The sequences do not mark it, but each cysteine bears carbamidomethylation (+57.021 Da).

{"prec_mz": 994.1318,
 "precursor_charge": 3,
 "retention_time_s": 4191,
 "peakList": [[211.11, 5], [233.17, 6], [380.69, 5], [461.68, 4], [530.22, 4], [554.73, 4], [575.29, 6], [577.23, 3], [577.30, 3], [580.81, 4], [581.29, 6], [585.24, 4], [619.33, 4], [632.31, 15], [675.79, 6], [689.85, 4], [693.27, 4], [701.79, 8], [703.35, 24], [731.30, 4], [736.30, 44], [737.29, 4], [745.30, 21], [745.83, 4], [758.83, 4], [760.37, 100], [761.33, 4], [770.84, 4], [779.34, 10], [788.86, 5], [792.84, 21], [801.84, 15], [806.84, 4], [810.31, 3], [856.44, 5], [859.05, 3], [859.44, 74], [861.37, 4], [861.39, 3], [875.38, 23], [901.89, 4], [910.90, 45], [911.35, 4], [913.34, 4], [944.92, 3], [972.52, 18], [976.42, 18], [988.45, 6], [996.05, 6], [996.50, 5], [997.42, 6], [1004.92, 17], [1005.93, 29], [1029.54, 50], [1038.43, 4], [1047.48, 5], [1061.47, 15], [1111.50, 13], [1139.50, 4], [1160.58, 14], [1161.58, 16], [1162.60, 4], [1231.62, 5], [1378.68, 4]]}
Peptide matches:
1. FSHDADHEVSYNSIFAMGIVGAGTNNAR	0.99
Matched intensity: 74%
Backbone bonds with an ion: 14 of 27
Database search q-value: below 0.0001
Measured neutral mass: 2979.374 Da
Matched peaks:
575.29	y5
632.31	y6
703.35	y7
760.37	y8
380.69	y8 2+
859.44	y9
972.52	y10
1029.54	y11
1160.58	y12
1231.62	y13
1378.68	y14
689.85	y14 2+
810.31	b7
1038.43	b9
701.79	b12 2+
745.30	b13 2+
801.84	b14 2+
875.38	b15 2+
910.90	b16 2+
976.42	b17 2+
1004.92	b18 2+
1061.47	b19 2+
1139.50	b21 2+
693.27	b12-NH3 2+
736.30	b13-H2O 2+
792.84	b14-H2O 2+
901.89	b16-H2O 2+
988.45	precursor-NH3 3+

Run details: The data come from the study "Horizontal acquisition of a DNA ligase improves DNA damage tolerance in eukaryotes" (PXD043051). This sample is of Adineta vaga origin. Recorded for this sample: material: whole animal soluble protein extract. The protein sample was treated with trypsin for digestion. Measurements were performed with timsTOF Pro as the instrument.